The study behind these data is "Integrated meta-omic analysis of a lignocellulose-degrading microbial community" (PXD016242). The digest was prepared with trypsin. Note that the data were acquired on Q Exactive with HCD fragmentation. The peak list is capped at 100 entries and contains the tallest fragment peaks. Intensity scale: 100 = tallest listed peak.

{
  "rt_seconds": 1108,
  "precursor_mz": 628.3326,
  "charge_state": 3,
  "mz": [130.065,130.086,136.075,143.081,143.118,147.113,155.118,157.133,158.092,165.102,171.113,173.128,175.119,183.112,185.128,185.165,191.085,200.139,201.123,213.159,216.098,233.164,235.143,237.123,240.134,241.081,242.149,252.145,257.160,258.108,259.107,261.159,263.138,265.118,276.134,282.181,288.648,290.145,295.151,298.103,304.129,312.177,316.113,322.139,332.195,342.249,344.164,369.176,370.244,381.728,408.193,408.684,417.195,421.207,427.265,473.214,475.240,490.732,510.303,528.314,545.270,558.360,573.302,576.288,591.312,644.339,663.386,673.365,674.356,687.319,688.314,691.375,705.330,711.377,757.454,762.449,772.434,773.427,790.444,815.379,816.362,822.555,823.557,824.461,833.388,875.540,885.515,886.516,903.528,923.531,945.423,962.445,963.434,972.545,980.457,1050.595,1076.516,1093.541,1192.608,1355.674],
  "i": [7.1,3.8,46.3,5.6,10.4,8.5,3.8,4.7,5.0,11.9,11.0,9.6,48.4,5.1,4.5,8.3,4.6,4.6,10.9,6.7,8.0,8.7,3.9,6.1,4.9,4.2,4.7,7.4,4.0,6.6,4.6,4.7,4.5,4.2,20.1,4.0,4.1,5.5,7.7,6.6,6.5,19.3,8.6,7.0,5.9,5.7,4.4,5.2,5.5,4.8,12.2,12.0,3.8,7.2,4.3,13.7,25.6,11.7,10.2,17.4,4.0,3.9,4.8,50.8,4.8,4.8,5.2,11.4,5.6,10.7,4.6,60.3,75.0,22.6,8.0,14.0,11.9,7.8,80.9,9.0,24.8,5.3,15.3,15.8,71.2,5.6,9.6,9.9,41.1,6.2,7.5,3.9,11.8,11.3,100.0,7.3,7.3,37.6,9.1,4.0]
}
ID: KAGIGTYVIFQETYHR
Match probability: 0.99
Modifications: none
Precursor error: +1.2 ppm
Matched intensity: 79%
Backbone bonds with an ion: 14 of 15
Species: Acetivibrio thermocellus
Observed mass: 1881.976 Da
Order taken from the database: K1-A2
Peak identities:
* 175.119 = y(1)
* 312.177 = y(2)
* 475.240 = y(3)
* 576.288 = y(4)
* 288.648 = y(4)++
* 705.330 = y(5)
* 833.388 = y(6)
* 417.195 = y(6)++
* 980.457 = y(7)
* 490.732 = y(7)++
* 1093.541 = y(8)
* 1192.608 = y(9)
* 1355.674 = y(10)
* 200.139 = b(2)
* 257.160 = b(3)
* 370.244 = b(4)
* 427.265 = b(5)
* 528.314 = b(6)
* 691.375 = b(7)
* 790.444 = b(8)
* 903.528 = b(9)
* 1050.595 = b(10)
* 158.092 = y(1)-NH3
* 295.151 = y(2)-NH3
* 687.319 = y(5)-H2O
* 344.164 = y(5)-H2O++
* 815.379 = y(6)-H2O
* 816.362 = y(6)-NH3
* 408.193 = y(6)-H2O++
* 408.684 = y(6)-NH3++
* 962.445 = y(7)-H2O
* 963.434 = y(7)-NH3
* 1076.516 = y(8)-NH3
* 183.112 = b(2)-NH3
* 240.134 = b(3)-NH3
* 510.303 = b(6)-H2O
* 673.365 = b(7)-H2O
* 674.356 = b(7)-NH3
* 772.434 = b(8)-H2O
* 885.515 = b(9)-H2O
* 342.249 = a(4)
* 663.386 = a(7)
* 762.449 = a(8)
* 143.118 = int GI-CO
* 171.113 = int GI
* 185.165 = int VI-CO
* 213.159 = int VI
* 233.164 = int IF-CO
* 235.143 = int YV-CO
* 237.123 = int TY-CO
* 242.149 = int AGI
* 258.108 = int QE
* 261.159 = int IF
* 263.138 = int YV
* 265.118 = int TY
* 276.134 = int FQ
* 304.129 = int GTY-H2O
* 322.139 = int GTY
* 421.207 = int GTYV
* 136.075 = Y immonium
* 886.516 = b(9)-H2O isotope